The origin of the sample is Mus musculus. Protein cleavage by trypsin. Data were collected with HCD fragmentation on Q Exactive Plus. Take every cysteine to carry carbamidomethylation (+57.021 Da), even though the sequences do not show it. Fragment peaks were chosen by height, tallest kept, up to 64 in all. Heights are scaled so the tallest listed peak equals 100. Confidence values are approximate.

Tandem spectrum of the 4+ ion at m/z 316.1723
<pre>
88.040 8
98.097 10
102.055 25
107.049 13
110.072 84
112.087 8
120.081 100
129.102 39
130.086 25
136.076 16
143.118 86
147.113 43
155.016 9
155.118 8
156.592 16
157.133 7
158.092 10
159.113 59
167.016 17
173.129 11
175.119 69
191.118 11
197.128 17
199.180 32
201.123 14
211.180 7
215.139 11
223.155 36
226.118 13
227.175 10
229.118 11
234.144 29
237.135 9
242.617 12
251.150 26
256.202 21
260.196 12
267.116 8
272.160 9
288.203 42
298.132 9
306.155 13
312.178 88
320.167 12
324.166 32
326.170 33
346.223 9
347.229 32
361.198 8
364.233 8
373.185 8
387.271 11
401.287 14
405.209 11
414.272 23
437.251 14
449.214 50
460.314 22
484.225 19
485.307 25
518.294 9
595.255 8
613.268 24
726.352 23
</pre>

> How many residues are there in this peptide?
It has 11 residues.

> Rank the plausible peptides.
VSVHIIEGDHR
How sure: very high
Alternatives: none found

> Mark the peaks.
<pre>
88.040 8 imm. D
98.097 10 unassigned
102.055 25 imm. E
107.049 13 unassigned
110.072 84 imm. H
112.087 8 imm. R-NH3
120.081 100 unassigned
129.102 39 unassigned
130.086 25 unassigned
136.076 16 unassigned
143.118 86 unassigned
147.113 43 unassigned
155.016 9 unassigned
155.118 8 unassigned
156.592 16 y2++
157.133 7 unassigned
158.092 10 y1-NH3
159.113 59 a2
167.016 17 unassigned
173.129 11 unassigned
175.119 69 y1
191.118 11 unassigned
197.128 17 unassigned
199.180 32 unassigned
201.123 14 unassigned
211.180 7 unassigned
215.139 11 unassigned
223.155 36 unassigned
226.118 13 unassigned
227.175 10 unassigned
229.118 11 unassigned
234.144 29 unassigned
237.135 9 unassigned
242.617 12 y4++
251.150 26 unassigned
256.202 21 unassigned
260.196 12 unassigned
267.116 8 unassigned
272.160 9 unassigned
288.203 42 unassigned
298.132 9 y5-H2O++
306.155 13 internal SVH-H2O
312.178 88 y2
320.167 12 unassigned
324.166 32 internal SVH
326.170 33 y8+++
346.223 9 unassigned
347.229 32 unassigned
361.198 8 unassigned
364.233 8 internal HII
373.185 8 unassigned
387.271 11 unassigned
401.287 14 unassigned
405.209 11 unassigned
414.272 23 unassigned
437.251 14 internal SVHI
449.214 50 unassigned
460.314 22 unassigned
484.225 19 y4
485.307 25 unassigned
518.294 9 unassigned
595.255 8 y5-H2O
613.268 24 y5
726.352 23 y6
</pre>

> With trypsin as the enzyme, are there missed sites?
None were missed.

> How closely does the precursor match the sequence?
The m/z should be 316.1716 in theory, so the error is +2.1 ppm.

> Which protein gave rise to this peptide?
Fatty acid synthase (Fasn, P19096), residues 2465 to 2475.

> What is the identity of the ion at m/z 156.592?
The identity of the m/z 156.592 peak is y2++: the last 2 residues (HR), charge 2+.